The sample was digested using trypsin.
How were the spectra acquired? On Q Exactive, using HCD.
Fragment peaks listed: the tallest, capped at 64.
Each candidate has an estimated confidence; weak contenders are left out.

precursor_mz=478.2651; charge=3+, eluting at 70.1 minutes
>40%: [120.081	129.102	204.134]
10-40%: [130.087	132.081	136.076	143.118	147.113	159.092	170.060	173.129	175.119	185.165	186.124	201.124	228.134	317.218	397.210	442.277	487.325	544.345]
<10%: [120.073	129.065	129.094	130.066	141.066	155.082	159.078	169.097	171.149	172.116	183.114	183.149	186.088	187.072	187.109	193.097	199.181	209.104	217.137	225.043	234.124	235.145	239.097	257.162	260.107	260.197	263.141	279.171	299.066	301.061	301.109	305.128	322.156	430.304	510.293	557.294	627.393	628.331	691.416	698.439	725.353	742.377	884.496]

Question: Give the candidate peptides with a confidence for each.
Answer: KIGEEANFGGLLGK (99%)

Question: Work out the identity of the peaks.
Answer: y1 at 147.113; y2 at 204.134; y3 at 317.218; y4 at 430.304; y5 at 487.325; y6 at 544.345; y7 at 691.416; b5 at 557.294; b6 at 628.331; b7 at 742.377; y1-H2O at 129.102; y1-NH3 at 130.087; y2-H2O at 186.124; y2-NH3 at 187.109; b7-NH3 at 725.353; int. GGL at 228.134; imm F at 120.081

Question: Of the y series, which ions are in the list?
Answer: y1, y2, y3, y4, y5, y6 and y7.

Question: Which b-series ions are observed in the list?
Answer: b5, b6 and b7.

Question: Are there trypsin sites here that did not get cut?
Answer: Number missed: 1, directly after K1.